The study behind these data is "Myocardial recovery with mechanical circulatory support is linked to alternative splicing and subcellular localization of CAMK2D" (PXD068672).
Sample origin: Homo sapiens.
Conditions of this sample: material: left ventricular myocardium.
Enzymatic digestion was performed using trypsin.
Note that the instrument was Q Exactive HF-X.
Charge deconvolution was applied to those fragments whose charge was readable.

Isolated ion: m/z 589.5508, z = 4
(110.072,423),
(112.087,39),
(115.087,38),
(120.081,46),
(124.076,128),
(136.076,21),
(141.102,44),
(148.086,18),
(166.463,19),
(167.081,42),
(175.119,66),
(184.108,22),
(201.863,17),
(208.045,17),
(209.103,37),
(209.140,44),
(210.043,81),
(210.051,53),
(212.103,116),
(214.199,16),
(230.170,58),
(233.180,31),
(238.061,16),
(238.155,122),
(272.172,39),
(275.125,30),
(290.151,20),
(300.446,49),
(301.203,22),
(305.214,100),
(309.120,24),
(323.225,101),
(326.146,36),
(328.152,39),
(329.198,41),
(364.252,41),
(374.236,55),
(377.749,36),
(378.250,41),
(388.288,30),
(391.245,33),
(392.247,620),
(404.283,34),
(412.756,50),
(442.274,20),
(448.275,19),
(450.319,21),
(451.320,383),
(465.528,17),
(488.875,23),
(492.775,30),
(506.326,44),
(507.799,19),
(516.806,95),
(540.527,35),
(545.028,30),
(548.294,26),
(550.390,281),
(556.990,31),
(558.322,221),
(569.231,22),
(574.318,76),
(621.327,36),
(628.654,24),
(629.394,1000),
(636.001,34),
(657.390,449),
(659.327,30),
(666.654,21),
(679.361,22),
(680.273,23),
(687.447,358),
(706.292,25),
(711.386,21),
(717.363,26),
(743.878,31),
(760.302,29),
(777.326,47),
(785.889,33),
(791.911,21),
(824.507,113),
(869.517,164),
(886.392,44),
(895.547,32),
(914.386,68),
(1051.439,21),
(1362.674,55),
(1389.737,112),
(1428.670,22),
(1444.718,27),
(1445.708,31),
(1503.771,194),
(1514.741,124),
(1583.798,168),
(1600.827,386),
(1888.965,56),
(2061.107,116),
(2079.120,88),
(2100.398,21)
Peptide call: (+304.21)-SPS(+79.97)VPNNQDHAHHVK(+304.21), 95%
PTMs: a TMTpro tag on the N-terminus, phosphorylation on S3 and a TMTpro tag on K15
Theoretical neutral mass: 2354.1778 Da
Precursor error: -1.6 ppm
Matched intensity: 54%
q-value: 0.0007
From protein: Nik-related protein kinase (NRK, Q7Z2Y5)
Taxon: Homo sapiens
Fragment annotation:
Imm-H 110.072
internal PN-CO 184.108
internal HA 209.103
internal PN 212.103
internal HH 275.125
intact tag 305.214
internal PNN 326.146
a1 364.252
b1 392.247
y4²⁺ 412.756
y5²⁺ 448.275
y1 451.320
y6²⁺ 516.806
y2 550.390
b3-H3PO4 558.322
internal PNNQD 569.231
y7²⁺ 574.318
b4-H3PO4 657.390
y3 687.447
internal PNNQDH 706.292
b11-H3PO4²⁺ 717.363
y10-NH3²⁺ 743.878
b12-H3PO4²⁺ 785.889
y11-H2O²⁺ 791.911
y4 824.507
y5 895.547
b10-H3PO4 1362.674
y9 1389.737
y10 1503.771
y11-NH3 1583.798
y11 1600.827